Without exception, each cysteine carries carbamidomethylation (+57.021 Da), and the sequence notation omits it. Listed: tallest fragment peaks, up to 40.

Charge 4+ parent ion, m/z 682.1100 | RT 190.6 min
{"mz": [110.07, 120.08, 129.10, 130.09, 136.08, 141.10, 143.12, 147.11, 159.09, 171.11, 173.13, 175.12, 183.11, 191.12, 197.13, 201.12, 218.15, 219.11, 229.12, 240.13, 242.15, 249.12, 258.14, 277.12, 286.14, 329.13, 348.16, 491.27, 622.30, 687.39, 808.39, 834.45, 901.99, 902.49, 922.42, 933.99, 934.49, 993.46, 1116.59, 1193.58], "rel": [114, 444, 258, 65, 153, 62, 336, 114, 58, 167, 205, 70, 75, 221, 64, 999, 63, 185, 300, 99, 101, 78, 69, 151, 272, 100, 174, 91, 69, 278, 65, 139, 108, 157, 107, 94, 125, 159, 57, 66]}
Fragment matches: 110.07 is imm H; 120.08 is imm F; 129.10 is y1-H2O; 130.09 is y1-NH3; 143.12 is int. LG-CO; 147.11 is y1; 171.11 is int. LG; 191.12 is int. AF-CO; 201.12 is a2; 219.11 is int. AF; 229.12 is b2; 242.15 is int. GLA; 249.12 is int. FE-CO; 258.14 is a3; 277.12 is int. FE; 286.14 is b3; 329.13 is int. PAC; 348.16 is int. AFE; 687.39 is y6; 834.45 is y7; 901.99 is y16-CH4SO++; 902.49 is y16-CH4SO++ iso1; 933.99 is y16++; 934.49 is y16++ iso1
ID: DLGLAFEIPPHM[+15.9949]KNQALFPACVLK
Assignment confidence: highly likely, 90%
Modifications: oxidation on M12
Explained intensity: 78%
Cleavages seen: 6 of 23
Source protein: ATP-dependent RNA helicase DDX1 (DDX1, Q92499)
Location: 211-234
Observed mass: 2724.411 Da
Stretches of unproven order: D1-L2, L4-I8, P9-L17, P19-L23

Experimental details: The sample comes from Homo sapiens. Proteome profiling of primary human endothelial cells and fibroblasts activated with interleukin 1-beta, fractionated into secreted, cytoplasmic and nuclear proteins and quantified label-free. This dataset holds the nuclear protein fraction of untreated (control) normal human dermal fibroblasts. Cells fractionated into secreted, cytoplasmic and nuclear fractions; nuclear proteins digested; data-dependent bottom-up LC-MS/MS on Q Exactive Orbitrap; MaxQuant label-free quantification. Recorded for this sample: material: primary fibroblasts; treatment: untreated control; extract: nuclear protein fraction; method: LC-MS/MS Q Exactive, data-dependent, label-free. Peptides were produced with trypsin as the protease. The spectra were recorded with HCD fragmentation.